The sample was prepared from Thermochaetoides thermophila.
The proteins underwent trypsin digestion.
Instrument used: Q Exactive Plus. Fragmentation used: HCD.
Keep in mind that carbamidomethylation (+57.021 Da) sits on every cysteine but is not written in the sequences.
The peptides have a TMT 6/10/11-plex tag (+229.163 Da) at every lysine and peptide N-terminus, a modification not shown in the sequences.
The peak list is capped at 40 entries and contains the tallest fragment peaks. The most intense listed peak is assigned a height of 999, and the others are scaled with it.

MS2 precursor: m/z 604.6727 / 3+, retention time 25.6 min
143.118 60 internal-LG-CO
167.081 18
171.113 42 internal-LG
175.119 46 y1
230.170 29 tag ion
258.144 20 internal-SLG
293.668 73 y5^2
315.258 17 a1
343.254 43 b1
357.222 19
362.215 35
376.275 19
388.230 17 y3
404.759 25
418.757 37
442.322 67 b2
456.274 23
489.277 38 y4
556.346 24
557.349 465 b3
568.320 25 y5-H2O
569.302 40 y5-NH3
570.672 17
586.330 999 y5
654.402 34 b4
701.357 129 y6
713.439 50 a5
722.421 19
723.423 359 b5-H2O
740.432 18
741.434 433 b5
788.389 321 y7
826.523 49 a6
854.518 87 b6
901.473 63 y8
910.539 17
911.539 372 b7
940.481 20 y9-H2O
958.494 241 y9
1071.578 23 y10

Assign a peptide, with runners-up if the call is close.
1) LVDPSLGLSDPTNVR, 0.99